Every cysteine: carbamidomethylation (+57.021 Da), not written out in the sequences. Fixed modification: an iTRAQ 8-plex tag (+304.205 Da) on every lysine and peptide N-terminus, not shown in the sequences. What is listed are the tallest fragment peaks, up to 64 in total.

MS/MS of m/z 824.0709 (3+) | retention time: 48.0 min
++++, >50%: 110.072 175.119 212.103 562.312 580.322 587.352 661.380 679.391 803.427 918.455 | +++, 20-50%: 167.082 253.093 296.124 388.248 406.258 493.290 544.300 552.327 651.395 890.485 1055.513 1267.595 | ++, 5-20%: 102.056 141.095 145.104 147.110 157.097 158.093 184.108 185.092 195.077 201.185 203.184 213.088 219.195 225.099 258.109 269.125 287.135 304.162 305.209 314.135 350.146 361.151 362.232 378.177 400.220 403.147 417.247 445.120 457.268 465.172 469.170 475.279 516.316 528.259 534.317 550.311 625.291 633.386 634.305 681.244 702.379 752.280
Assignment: TSSVPNPSEPDHDTDAVLER
Probability: 99%
Mods: only the fixed ones
Chemical formula: C96[13C]7H164N29[15N]O40
Theoretical neutral mass: 2469.1926 Da
Share of listed intensity explained: 86%
Bond coverage: 15 of 19
Annotated peaks: 102.06 [imm. E], 110.07 [imm. H], 157.10 [internal PS-CO], 158.09 [y1-NH3], 167.08 [internal PS-H2O], 175.12 [y1], 184.11 [internal PN-CO], 185.09 [internal PS], 212.10 [internal PN], 213.09 [internal PD], 225.10 [internal DH-CO], 253.09 [internal DH], 287.14 [y2-NH3], 296.12 [internal PSE-H2O], 304.16 [y2], 305.21 [cleaved tag], 314.14 [internal PSE], 350.15 [internal PDH], 400.22 [y3-NH3], 403.15 [internal DTDA], 406.26 [b1], 417.25 [y3], 465.17 [internal PDHD], 469.17 [internal DHDT], 475.28 [b2-H2O], 493.29 [b2], 516.32 [y4], 528.26 [y9^2+], 552.33 [a3], 562.31 [b3-H2O], 580.32 [b3], 587.35 [y5], 625.29 [y11-H2O^2+], 634.31 [y11^2+], 651.40 [a4], 661.38 [b4-H2O], 679.39 [b4], 681.24 [internal PDHDTD], 702.38 [y6], 803.43 [y7], 890.49 [b6], 918.46 [y8], 1055.51 [y9], 1267.60 [y11]

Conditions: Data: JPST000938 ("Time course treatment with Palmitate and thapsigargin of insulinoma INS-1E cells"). The origin of the sample is Rattus rattus. Experimental condition: material: INS-1E insulinoma cells; strain: INS-1E. Protease for the digest: trypsin. Spectra were recorded on LTQ Orbitrap Velos using HCD fragmentation.